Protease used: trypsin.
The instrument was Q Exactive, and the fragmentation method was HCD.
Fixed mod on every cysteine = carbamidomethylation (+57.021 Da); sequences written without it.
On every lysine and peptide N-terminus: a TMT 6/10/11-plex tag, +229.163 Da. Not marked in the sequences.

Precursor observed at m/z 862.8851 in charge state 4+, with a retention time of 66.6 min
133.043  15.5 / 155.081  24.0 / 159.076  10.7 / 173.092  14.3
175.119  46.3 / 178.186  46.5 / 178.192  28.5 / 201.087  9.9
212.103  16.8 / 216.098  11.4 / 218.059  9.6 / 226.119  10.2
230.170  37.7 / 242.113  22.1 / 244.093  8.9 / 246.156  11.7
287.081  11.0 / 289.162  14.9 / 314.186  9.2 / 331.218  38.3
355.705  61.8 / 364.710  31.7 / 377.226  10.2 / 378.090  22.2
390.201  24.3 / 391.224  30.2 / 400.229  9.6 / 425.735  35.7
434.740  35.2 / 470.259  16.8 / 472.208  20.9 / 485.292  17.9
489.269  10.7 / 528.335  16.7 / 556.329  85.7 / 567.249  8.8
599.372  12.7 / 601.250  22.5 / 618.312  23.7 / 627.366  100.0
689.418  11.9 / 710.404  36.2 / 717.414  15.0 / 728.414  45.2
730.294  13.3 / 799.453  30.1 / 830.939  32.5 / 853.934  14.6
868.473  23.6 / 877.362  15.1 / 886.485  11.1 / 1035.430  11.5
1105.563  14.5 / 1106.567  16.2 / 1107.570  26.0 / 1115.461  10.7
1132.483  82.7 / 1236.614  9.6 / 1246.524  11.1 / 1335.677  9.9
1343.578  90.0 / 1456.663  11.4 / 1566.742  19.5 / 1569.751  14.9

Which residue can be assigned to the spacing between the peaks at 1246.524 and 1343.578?
The peaks are 97.054 apart, matching proline (P) with residue mass 97.053.

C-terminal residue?
Arginine (R)

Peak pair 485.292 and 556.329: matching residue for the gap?
A residue mass of 71.037, that of alanine (A), matches the observed gap of 71.037.

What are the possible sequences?
TPGAATASASGAAEDGACGCLPNPGTFEECHR [99%]

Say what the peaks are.
mz,ion
627.366,b5
1343.578,y11
556.329,b4
1132.483,y9
175.119,y1
728.414,b6
331.218,b1
230.170,whole tag
710.404,b6-H2O
799.453,b7
155.081,internal-PG
868.473,b8-H2O
601.250,y4
378.090,internal-CGC
472.208,y3
485.292,b3
212.103,internal-PN
528.335,a4
133.043,C(cam) immonium
877.362,y6
173.092,internal-AT
730.294,y5
599.372,a5
1035.430,y8
1456.663,y12
216.098,internal-ASG
886.485,b8
1246.524,y10
159.076,internal-AS
1115.461,y9-NH3
226.119,internal-PGA
201.087,y4³⁺
218.059,internal-CG
244.093,internal-DGA

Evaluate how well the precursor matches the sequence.
The error is +0.9 ppm relative to the theoretical m/z of 862.8843.

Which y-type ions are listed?
y1, y3, y4, y5, y6, y8, y9, y10, y11 and y12.